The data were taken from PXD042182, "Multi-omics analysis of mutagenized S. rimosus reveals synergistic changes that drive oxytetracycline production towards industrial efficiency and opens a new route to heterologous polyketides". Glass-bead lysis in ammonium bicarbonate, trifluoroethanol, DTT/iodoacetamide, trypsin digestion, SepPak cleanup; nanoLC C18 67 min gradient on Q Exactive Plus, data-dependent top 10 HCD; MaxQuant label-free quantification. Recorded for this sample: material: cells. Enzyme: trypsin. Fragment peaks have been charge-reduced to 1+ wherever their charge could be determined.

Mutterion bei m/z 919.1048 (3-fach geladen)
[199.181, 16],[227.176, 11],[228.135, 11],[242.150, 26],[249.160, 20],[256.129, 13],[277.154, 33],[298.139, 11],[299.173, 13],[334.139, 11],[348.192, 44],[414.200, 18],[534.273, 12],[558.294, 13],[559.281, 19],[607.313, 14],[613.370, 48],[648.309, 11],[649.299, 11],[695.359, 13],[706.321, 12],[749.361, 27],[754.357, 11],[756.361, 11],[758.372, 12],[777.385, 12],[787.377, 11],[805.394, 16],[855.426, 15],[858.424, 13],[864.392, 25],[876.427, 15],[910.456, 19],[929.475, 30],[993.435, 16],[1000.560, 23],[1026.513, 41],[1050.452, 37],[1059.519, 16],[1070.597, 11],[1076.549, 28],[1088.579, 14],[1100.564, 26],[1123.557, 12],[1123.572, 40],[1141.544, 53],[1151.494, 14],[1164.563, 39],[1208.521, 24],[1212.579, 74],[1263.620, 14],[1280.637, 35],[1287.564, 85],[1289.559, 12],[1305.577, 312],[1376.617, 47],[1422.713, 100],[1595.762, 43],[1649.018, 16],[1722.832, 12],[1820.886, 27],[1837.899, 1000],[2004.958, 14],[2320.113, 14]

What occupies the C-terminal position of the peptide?
K, that is, lysine.

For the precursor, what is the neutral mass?
Take the m/z, subtract 1.00728, multiply what remains by 3, and you get 2754.293 Da.

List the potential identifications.
LYAINPEAGFFGVAPGTGEDTNANAMK
P(correct): 99%
Not ruled out: nothing close

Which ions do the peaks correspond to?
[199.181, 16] n/a,[227.176, 11] n/a,[228.135, 11] GVA internal,[242.150, 26] n/a,[249.160, 20] a2,[256.129, 13] PGT internal,[277.154, 33] b2,[298.139, 11] PEA internal,[299.173, 13] AIN internal,[334.139, 11] n/a,[348.192, 44] b3,[414.200, 18] n/a,[534.273, 12] y5,[558.294, 13] b5-17,[559.281, 19] n/a,[607.313, 14] n/a,[613.370, 48] n/a,[648.309, 11] y6,[649.299, 11] PEAGFF internal,[695.359, 13] n/a,[706.321, 12] n/a,[749.361, 27] y7,[754.357, 11] n/a,[756.361, 11] n/a,[758.372, 12] n/a,[777.385, 12] n/a,[787.377, 11] n/a,[805.394, 16] n/a,[855.426, 15] b8-17,[858.424, 13] n/a,[864.392, 25] y8,[876.427, 15] n/a,[910.456, 19] n/a,[929.475, 30] b9,[993.435, 16] y9,[1000.560, 23] n/a,[1026.513, 41] n/a,[1050.452, 37] y10,[1059.519, 16] b10-17,[1070.597, 11] n/a,[1076.549, 28] b10,[1088.579, 14] n/a,[1100.564, 26] n/a,[1123.557, 12] n/a,[1123.572, 40] n/a,[1141.544, 53] n/a,[1151.494, 14] y11,[1164.563, 39] n/a,[1208.521, 24] y12,[1212.579, 74] n/a,[1263.620, 14] b12-17,[1280.637, 35] b12,[1287.564, 85] y13-18,[1289.559, 12] n/a,[1305.577, 312] y13,[1376.617, 47] y14,[1422.713, 100] n/a,[1595.762, 43] n/a,[1649.018, 16] n/a,[1722.832, 12] n/a,[1820.886, 27] n/a,[1837.899, 1000] n/a,[2004.958, 14] n/a,[2320.113, 14] n/a